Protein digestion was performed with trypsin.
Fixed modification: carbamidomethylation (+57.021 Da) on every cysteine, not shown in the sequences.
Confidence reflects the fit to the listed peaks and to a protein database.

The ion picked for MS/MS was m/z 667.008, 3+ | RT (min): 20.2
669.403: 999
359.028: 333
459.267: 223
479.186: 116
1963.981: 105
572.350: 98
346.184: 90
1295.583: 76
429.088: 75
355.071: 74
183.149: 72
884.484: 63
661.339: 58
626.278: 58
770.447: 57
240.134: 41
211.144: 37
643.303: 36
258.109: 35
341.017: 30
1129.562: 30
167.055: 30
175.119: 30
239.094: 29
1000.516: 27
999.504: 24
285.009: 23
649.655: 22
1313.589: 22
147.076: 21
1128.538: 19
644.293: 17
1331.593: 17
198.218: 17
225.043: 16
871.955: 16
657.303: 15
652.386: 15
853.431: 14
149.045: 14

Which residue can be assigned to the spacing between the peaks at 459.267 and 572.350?
The separation is 113.083, consistent with leucine or isoleucine (L/I) at residue mass 113.084.

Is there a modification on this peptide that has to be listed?
None.

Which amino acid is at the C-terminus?
Residue: arginine (R).

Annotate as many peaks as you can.
m/z 175.119: y1
m/z 346.184: y3
m/z 459.267: y4
m/z 572.350: y5
m/z 669.403: y6
m/z 770.447: y7
m/z 884.484: y8
m/z 258.109: b2
m/z 644.293: b5
m/z 652.386: y6-NH3
m/z 626.278: b5-H2O
m/z 853.431: b7-H2O
m/z 1313.589: b11-NH3
m/z 657.303: b11-NH3(2+)
m/z 661.339: p-NH3(3+)
m/z 183.149: int(PI-CO)
m/z 211.144: int(PI)

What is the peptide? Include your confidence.
EQEKEKVEDNTPILGNR
Confidence in the match: high
Other possibilities: none found

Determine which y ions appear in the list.
y1, y3, y4, y5, y6, y7 and y8.

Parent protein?
Clathrin heavy chain (SMACR_05963, A0A8S8ZQY1), residues 1632 to 1648.

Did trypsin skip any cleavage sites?
2 found, after K4 and K6.

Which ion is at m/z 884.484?
m/z 884.484 = y8; the last 8 residues (NTPILGNR), charge 1+.